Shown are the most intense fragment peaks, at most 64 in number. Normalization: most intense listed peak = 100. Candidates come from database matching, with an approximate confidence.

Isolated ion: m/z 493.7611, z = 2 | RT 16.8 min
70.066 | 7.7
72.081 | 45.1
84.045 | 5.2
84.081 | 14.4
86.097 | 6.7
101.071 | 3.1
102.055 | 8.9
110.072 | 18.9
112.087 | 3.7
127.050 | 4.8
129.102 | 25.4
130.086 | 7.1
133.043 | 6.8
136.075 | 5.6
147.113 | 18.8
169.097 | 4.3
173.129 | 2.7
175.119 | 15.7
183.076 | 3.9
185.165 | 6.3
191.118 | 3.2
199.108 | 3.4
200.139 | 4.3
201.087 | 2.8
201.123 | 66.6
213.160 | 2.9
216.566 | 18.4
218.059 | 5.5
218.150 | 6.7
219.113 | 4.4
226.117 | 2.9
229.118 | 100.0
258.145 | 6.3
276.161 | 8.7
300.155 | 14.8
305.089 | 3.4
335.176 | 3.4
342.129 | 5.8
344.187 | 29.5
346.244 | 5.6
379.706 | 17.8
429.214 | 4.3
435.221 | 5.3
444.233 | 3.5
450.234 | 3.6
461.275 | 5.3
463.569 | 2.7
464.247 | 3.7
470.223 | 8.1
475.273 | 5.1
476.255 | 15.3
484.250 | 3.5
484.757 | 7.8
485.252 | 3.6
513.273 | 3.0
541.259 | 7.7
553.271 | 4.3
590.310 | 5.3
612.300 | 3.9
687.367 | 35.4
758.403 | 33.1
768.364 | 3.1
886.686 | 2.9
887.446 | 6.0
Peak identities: 147.11 -> y1 +K | 218.15 -> y2 +A | 346.24 -> y3 +K | 461.28 -> y4 +D | 590.31 -> y5 +E | 687.37 -> y6 +P | 344.19 -> y6(2+) | 758.40 -> y7 +A | 379.71 -> y7(2+) | 887.45 -> y8 +E | 229.12 -> b2 +VE | 300.16 -> b3 +A | 129.10 -> y1-H2O | 130.09 -> y1-NH3 | 200.14 -> y2-H2O | 435.22 -> y8-H2O(2+) | 201.12 -> a2 | 484.76 -> p-H2O(2+) | 485.25 -> p-NH3(2+) | 169.10 -> int(AP) | 183.08 -> int(EA-H2O) | 201.09 -> int(EA) | 342.13 -> int(PED) | 470.22 -> int(PEDK) | 541.26 -> int(PEDKA) | 70.07 -> immonium P | 72.08 -> immonium V | 84.05 -> immonium E-H2O | 84.08 -> immonium K-NH3 | 102.06 -> immonium E
Potential peptides:
- VEAPEDKAK [firm]
Calculated monoisotopic mass: 985.5080 Da | Precursor mass error: -0.4 ppm | Explained intensity: 72% | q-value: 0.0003 | Protein's organism: Mus musculus | Precursor neutral mass: 985.508 Da | Order taken from the database: none

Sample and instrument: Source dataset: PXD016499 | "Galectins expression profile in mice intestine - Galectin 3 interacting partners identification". The sample material stems from Mus musculus. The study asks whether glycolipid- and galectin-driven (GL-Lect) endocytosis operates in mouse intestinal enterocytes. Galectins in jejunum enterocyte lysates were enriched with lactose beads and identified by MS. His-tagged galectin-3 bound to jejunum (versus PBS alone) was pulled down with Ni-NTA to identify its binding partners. Experimental condition: strain: C57BL/6; material: jejunum enterocytes. Proteins were digested with trypsin. The method of fragmentation was HCD.